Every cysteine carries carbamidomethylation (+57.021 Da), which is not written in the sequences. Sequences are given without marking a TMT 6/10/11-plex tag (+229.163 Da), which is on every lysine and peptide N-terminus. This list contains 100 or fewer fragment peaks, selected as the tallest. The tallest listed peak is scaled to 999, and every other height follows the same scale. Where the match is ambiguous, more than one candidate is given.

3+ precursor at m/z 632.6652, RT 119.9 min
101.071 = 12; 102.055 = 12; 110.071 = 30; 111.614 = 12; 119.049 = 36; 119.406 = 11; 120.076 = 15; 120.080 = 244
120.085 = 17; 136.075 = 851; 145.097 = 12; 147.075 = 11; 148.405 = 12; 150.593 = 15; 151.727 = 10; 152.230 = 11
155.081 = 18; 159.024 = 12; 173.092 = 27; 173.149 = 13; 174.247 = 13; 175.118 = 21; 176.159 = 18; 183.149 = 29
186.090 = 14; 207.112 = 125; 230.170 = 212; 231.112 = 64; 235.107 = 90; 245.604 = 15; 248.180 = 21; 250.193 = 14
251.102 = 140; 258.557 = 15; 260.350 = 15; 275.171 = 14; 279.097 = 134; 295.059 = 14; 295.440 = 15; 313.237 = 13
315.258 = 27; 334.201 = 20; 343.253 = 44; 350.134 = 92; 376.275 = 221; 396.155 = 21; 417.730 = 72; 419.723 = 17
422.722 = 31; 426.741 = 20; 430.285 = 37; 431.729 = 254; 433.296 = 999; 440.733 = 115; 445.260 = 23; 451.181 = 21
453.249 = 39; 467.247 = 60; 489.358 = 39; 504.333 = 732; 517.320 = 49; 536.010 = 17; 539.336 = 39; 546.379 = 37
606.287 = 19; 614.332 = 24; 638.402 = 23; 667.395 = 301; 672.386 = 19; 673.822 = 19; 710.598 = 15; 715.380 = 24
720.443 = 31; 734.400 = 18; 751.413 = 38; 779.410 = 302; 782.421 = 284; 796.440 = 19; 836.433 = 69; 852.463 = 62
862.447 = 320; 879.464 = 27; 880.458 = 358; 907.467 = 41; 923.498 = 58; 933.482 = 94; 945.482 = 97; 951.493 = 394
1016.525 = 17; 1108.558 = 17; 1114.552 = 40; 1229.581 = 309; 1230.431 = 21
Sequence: LSSDFTAYDYAGK
Assignment confidence: near certain, 99%
Also possible: -
Elemental formula: C81[13C]8H132N16[15N]2O27; Precursor error: +1.0 ppm; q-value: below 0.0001; Order not fixed by the main ion series: D4-F5
Peaks accounted for: 120.08 -> Imm-F | 136.08 -> Imm-Y | 145.10 -> int. TA-CO | 155.08 -> int. TA-H2O | 173.09 -> int. TA | 207.11 -> int. AY-CO | 230.17 -> intact tag | 235.11 -> int. AY | 251.10 -> int. YD-CO | 279.10 -> int. YD | 315.26 -> a1 | 334.20 -> y4²⁺ | 343.25 -> b1 | 350.13 -> int. SDF | 376.28 -> y1 | 430.29 -> b2 | 433.30 -> y2 | 451.18 -> int. SDFT | 504.33 -> y3 | 517.32 -> b3 | 614.33 -> b4-H2O | 667.40 -> y4 | 751.41 -> a5 | 779.41 -> b5 | 782.42 -> y5 | 852.46 -> a6 | 862.45 -> b6-H2O | 880.46 -> b6 | 923.50 -> a7 | 933.48 -> b7-H2O | 945.48 -> y6 | 951.49 -> b7 | 1016.53 -> y7 | 1114.55 -> b8 | 1229.58 -> b9

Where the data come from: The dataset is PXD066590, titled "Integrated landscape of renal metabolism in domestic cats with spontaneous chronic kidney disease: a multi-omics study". Sample origin: Felis catus. Conditions of this sample: material: kidney cortex. Proteolytic enzyme: trypsin. MS/MS acquired on Orbitrap Fusion Lumos.